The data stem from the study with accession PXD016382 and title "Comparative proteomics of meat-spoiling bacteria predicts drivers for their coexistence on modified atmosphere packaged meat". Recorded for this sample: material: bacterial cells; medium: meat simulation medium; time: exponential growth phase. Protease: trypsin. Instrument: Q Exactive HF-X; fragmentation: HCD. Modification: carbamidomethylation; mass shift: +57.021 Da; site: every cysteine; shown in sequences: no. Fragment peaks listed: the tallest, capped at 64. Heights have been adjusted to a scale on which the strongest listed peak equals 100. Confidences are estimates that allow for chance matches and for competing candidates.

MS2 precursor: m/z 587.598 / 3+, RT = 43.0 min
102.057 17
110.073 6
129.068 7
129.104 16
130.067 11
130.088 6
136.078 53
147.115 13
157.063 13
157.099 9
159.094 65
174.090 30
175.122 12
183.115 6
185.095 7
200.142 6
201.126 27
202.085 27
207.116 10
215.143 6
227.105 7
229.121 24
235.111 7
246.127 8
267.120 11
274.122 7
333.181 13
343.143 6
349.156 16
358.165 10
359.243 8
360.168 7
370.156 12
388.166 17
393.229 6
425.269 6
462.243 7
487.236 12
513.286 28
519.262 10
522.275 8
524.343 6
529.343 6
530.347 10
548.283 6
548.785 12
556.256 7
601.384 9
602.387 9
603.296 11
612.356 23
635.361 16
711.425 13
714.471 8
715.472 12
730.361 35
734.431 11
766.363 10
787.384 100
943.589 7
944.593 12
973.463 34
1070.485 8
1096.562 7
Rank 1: M(ox)PELSEYEYGFHDK
Confidence: 60%
Observed mass: 1759.772 Da
Annotation:
* 110.073 = Imm-H
* 130.088 = y1-NH3
* 136.078 = Imm-Y
* 147.115 = y1
* 603.296 = y5
* 766.363 = y6